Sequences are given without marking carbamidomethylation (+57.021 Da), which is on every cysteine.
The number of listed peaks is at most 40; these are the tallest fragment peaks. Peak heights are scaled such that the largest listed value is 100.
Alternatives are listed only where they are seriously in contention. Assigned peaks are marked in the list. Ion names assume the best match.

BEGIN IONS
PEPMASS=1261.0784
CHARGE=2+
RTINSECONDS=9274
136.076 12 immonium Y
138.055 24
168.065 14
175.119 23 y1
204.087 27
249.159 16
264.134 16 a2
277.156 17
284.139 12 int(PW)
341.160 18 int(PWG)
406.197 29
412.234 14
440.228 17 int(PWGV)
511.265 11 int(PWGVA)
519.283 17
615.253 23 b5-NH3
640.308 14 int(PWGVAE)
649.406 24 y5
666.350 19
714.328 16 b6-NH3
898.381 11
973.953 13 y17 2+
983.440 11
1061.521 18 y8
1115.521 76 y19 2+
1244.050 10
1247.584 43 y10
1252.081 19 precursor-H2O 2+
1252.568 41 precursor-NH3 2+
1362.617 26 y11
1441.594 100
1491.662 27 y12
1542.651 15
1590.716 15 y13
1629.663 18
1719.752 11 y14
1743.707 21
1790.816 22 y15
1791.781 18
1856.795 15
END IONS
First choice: QYPWGVAEVEN[Deamidated]GEHCDFTILR
Estimated confidence: confident
Intensity explained: 56%; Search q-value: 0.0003; From protein: Septin-7 (SEPTIN7, Q16181); Protein positions: 266-286; Protein's organism: Homo sapiens; Measured neutral mass: 2520.142 Da

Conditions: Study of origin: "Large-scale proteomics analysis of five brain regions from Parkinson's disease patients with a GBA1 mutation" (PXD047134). The analysed material came from Homo sapiens. Recorded for this sample: material: brain tissue; clinical group: idiopathic Parkinson's disease. Peptides were generated by digestion with trypsin. Spectra were acquired by HCD fragmentation; the instrument was Q Exactive HF.